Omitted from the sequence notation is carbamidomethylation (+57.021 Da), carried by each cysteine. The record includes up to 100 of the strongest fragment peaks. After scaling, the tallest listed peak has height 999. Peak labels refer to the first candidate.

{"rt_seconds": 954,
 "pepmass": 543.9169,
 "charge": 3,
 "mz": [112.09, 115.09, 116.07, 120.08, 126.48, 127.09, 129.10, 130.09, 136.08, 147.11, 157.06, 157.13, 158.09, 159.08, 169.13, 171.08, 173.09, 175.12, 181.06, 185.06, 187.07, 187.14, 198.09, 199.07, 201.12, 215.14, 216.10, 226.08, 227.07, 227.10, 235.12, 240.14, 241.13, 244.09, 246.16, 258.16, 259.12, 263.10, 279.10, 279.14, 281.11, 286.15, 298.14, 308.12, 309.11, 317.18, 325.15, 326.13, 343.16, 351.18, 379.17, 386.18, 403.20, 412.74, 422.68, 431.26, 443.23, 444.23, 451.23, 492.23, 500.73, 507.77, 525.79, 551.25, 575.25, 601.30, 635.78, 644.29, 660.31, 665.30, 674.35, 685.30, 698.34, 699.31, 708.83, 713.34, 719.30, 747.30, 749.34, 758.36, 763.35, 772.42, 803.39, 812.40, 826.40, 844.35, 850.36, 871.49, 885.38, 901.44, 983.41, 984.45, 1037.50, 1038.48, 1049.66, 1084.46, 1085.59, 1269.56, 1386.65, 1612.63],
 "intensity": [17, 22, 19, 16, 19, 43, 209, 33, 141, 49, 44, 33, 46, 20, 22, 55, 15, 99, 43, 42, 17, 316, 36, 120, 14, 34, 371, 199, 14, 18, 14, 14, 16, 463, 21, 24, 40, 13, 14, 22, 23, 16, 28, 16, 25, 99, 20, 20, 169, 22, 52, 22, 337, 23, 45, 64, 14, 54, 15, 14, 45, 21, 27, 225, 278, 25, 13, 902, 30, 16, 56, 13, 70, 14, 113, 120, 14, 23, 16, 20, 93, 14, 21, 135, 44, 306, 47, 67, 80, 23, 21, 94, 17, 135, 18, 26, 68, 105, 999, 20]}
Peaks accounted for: 175.12: y1, 403.20: y4, 575.25: y6, 747.30: y8, 844.35: y9, 422.68: y9^2, 500.73: y10^2, 551.25: y11^2, 644.29: y12^2, 1386.65: y13, 244.09: b2, 343.16: b3, 158.09: y1-NH3, 386.18: y4-NH3, 635.78: y12-NH3^2, 749.34: y14-H2O^2, 226.08: b2-H2O, 227.07: b2-NH3, 325.15: b3-H2O, 326.13: b3-NH3, 719.30: b14-H2O^2, 216.10: a2, 258.16: int. VW-CO, 286.15: int. VW, 444.23: int. WTR, 112.09: R-NH3 immonium
Likeliest peptide: NEVWTRPGDGDNGGR, probability 0.99
Mods: none; Molecular formula: C66H100N24O25; Precursor mass error: -0.2 ppm; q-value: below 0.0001; Source protein: Urease accessory protein UreD (SMACR_03946, A0A8S9A484); Taxon: Sordaria macrospora; Neutral mass: 1628.729 Da; Residues whose order the peaks leave open: N1-E2, G8-D9, G10-D11, N12-G14

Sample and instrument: Taxon: Sordaria macrospora. Conditions of this sample: strain: R19027 (wild type); genotype: wild type; genome: PRJNA391581; material: mycelium; time: 7 days; medium: BMM liquid medium; method: trypsin digestion, pH 8. Peptides were produced with trypsin as the protease.